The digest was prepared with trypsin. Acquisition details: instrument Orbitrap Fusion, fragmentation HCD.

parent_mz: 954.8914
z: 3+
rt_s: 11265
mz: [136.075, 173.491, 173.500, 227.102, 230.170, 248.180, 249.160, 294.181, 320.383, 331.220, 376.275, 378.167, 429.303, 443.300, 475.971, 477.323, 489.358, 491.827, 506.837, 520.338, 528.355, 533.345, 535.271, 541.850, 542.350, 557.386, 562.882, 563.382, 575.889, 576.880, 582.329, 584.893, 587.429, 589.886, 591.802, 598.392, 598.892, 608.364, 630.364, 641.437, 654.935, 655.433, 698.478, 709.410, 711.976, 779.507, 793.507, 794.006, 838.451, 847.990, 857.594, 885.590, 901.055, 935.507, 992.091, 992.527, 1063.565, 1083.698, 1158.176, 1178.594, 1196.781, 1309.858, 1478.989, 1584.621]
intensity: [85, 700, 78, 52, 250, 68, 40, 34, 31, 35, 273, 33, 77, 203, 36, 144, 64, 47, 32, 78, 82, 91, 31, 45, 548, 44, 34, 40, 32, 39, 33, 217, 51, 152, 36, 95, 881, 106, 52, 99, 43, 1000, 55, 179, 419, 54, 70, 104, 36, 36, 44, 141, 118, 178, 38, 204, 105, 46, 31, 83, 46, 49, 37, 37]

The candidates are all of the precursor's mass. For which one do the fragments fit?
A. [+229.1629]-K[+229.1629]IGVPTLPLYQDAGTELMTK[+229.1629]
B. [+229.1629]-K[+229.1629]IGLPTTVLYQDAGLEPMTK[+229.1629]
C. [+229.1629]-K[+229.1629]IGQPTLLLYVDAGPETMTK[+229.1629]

C: [+229.1629]-K[+229.1629]IGQPTLLLYVDAGPETMTK[+229.1629].

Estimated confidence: very high
Fragment matches: 136.08 = imm Y, 227.10 = PE internal, 230.17 = whole tag, 376.28 = y1, 378.17 = YVD internal, 443.30 = b4++, 477.32 = y2, 491.83 = b5++, 533.35 = b6-H2O++, 542.35 = b6++, 587.43 = b1, 589.89 = b7-H2O++, 598.89 = b7++, 608.36 = y3, 655.43 = b8++, 709.41 = y4, 711.98 = b9++, 793.51 = b10++, 794.01 = b10++ 13C, 838.45 = y5, 857.59 = a4, 885.59 = b4, 935.51 = y6, 992.53 = y7, 1063.57 = y8, 1083.70 = b6, 1178.59 = y9, 1196.78 = b7, 1309.86 = b8